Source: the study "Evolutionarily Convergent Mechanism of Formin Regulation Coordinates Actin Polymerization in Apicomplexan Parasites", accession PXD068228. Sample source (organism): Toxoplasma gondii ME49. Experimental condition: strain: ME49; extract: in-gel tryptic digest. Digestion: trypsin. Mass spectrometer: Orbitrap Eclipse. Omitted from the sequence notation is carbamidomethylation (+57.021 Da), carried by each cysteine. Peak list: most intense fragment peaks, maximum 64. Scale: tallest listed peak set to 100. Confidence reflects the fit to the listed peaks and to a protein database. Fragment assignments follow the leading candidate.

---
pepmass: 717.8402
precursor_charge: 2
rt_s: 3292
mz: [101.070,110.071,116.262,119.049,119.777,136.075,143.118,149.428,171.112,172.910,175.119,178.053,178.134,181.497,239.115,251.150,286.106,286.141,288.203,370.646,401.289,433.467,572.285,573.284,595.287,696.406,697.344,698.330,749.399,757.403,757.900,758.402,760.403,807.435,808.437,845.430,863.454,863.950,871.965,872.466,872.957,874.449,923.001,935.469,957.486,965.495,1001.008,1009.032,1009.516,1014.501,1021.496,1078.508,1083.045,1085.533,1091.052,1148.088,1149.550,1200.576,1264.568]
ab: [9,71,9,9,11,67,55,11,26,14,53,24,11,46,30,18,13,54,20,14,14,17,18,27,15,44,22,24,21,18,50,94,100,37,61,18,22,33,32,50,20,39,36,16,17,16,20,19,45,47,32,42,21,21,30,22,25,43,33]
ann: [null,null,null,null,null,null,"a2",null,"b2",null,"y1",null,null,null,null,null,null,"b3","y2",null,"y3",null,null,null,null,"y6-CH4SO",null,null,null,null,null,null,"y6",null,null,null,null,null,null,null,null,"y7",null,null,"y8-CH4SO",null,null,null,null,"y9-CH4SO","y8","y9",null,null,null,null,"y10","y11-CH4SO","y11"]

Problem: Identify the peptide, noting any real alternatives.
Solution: AVDAGM(+15.99)NPM(+15.99)DLLR, 99%

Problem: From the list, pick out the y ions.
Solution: y1, y2, y3, y6, y7, y8, y9, y10 and y11.

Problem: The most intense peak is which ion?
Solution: The identity of the m/z 760.403 peak is y6: the last 6 residues (PMDLLR), charge 1+.

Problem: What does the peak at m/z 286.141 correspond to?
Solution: The peak at m/z 286.141 belongs to b3, i.e. the first 3 residues (AVD), charge 1+.

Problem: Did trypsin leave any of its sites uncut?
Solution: It has none.